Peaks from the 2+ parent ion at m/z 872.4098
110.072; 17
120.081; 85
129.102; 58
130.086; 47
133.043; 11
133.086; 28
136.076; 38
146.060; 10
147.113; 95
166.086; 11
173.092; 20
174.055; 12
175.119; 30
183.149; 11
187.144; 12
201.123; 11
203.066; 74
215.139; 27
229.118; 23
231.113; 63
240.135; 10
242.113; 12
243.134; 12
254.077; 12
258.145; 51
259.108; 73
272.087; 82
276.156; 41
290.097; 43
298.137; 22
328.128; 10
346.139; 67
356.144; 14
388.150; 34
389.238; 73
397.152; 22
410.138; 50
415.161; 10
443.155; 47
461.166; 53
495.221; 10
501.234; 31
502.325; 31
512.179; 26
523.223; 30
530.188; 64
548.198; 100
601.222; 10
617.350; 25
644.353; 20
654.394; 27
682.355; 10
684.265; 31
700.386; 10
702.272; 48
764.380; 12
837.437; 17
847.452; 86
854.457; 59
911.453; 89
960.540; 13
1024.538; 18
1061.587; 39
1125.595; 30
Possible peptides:
1. [-17.0265]-QFSDSATIFM[+15.9949]DILEK (confidence 0.99)
Modifications: cyclisation to pyroglutamate on the N-terminus and oxidation on M10
Molecular formula: C78H118N16O27S
Mass error: -1.3 ppm
Backbone bonds with an ion: 13 of 14
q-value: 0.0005
Observed mass: 1742.805 Da
Residues the ladder does not order: Q1-F2
Peaks accounted for: immonium F 120.081 | y1-H2O 129.102 | y1-NH3 130.086 | y1 147.113 | AT internal 173.092 | TI-CO internal 187.144 | DI-CO internal 201.123 | SD internal 203.066 | TI internal 215.139 | DI internal 229.118 | a2 231.113 | LE internal 243.134 | y2-H2O 258.145 | b2 259.108 | SDS-H2O internal 272.087 | y2 276.156 | SDS internal 290.097 | b3-H2O 328.128 | b3 346.139 | y3 389.238 | FM[+15.9949]D internal 410.138 | b4-H2O 443.155 | b4 461.166 | y4 502.325 | IFM[+15.9949]D internal 523.223 | b5-H2O 530.188 | b5 548.198 | b6-H2O 601.222 | y5 617.350 | y6-CH4SO 700.386 | b7-H2O 702.272 | y6 764.380 | y7-CH4SO 847.452 | y7 911.453 | y8-CH4SO 960.540 | y8 1024.538 | y9-CH4SO 1061.587 | y9 1125.595

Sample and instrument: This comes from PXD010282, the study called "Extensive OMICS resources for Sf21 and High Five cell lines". The study's record names Spodoptera frugiperda and Trichoplusia ni. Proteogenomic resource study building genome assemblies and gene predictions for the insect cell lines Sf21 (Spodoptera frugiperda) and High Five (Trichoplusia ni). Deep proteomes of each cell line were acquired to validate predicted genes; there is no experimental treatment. Sample conditions: strain: Sf21; material: cells; extract: tryptic peptides, high pH reversed-phase prefractionated; method: MaxQuant Andromeda peak list, HCD FTMS. Digestion protease: trypsin. Fragments with a clear isotope pattern were recalculated as singly charged ions.